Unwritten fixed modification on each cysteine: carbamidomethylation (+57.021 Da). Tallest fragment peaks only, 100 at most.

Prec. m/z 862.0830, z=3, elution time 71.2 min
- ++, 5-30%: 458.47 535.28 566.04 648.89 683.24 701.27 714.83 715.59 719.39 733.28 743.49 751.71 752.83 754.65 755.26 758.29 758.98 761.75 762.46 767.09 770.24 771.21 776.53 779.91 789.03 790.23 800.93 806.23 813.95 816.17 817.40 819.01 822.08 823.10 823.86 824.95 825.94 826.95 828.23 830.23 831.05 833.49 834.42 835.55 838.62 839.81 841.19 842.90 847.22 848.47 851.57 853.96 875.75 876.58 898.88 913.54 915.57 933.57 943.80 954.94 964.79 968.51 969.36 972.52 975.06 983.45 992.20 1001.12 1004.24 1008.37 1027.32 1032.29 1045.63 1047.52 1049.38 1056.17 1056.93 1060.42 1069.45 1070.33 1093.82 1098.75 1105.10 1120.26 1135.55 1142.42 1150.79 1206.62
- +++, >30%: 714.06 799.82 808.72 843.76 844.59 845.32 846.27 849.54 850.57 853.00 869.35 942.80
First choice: GDSTLQVSSGLNENLTVNGGGWNEK(+8)
Match confidence: 99%
Close rivals: n/a
Modifications: a heavy SILAC label on K25; Chemical formula: C101[13C]6H170N30[15N]2O42; Calculated monoisotopic mass: 2583.2292 Da; Precursor error: -0.8 ppm; Intensity explained: 23%; Cleavages seen: 11 of 24; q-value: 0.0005; Organism: Homo sapiens
Assignments:
y10++ 535.28
y12++ 648.89
b7+ 701.27
y7+ 755.26
b15++ 758.29
y14++ or b8-H2O+ 770.24
b16-H2O++ 799.82
b16++ 808.72
b17-H2O++ 849.54
y8+ 869.35
y17++ 898.88
b18++ 915.57
y18++ 942.80
y9+ 968.51
b20++ 972.52
b21++ 1001.12
b11-H2O+ 1027.32
b11+ 1045.63
y20++ 1056.17
y10+ 1069.45
y10+ isotope 1070.33
y23++ or b24-H2O++ 1206.62

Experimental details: The sample was taken from Homo sapiens. Sample conditions: strain: HEK293; material: cells; genotype: stable BZW2 expression; extract: anti-FLAG immunoprecipitation. Protein cleavage by trypsin. Fragmentation: CID; instrument: Orbitrap Fusion. Low-resolution MS/MS; allow 0.5 m/z on fragment masses.